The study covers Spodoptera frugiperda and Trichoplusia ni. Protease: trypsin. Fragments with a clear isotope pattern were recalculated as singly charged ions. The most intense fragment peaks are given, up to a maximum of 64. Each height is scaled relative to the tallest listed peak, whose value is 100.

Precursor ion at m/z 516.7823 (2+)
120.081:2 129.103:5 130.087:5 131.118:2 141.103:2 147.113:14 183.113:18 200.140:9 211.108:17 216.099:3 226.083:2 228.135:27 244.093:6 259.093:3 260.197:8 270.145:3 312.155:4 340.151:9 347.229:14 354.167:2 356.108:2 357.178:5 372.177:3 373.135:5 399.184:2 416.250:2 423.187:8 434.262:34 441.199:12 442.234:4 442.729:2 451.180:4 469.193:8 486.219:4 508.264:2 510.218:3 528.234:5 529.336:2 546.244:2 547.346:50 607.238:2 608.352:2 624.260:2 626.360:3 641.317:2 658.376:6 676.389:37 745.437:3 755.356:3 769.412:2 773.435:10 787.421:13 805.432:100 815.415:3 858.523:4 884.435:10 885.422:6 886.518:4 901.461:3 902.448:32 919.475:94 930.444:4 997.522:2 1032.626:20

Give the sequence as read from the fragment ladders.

Neutral mass 1031.550 Da (precursor m/z 516.7823, 2+).

The y ladder begins at 19.018 (water plus a proton) and is read from the C-terminus:
y1 147.113: +128.095 = K
y2 260.197: +113.084 = L/I
y3 347.229: +87.032 = S
y4 434.262: +87.033 = S
y5 547.346: +113.084 = L/I
y6 676.389: +129.043 = E
y7 805.432: +129.043 = E
y8 919.475: +114.043 = N
From the last y ion up to MH+: 113.08 = L/I

b ions in order from the N-terminus, measured from a proton (1.007):
b2 228.135: +227.128 = a gap (could be A + R, or L/I + N, or Q + V, in either order)
b3 357.178: +129.043 = E
b4 486.219: +129.041 = E

Peptide matched to the spectrum: LNEELSSIK, computed mass 1031.550 Da. Note that the steps do not separate L from I.

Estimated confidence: very strong
Identified fragments: 129.103 -> y1-H2O, 130.087 -> y1-NH3, 147.113 -> y1, 200.140 -> a2, 211.108 -> b2-NH3, 216.099 -> internal NE-CO, 226.083 -> internal NE-H2O, 228.135 -> b2, 244.093 -> internal NE, 259.093 -> internal EE, 260.197 -> y2, 340.151 -> b3-NH3, 347.229 -> y3, 354.167 -> internal EEL-H2O, 357.178 -> b3, 372.177 -> internal EEL, 373.135 -> internal NEE, 416.250 -> y4-H2O, 434.262 -> y4, 469.193 -> b4-NH3, 486.219 -> b4, 508.264 -> prec-NH3²⁺, 529.336 -> y5-H2O, 547.346 -> y5, 658.376 -> y6-H2O, 676.389 -> y6, 755.356 -> b7-H2O, 787.421 -> y7-H2O, 805.432 -> y7, 901.461 -> y8-H2O, 902.448 -> y8-NH3, 919.475 -> y8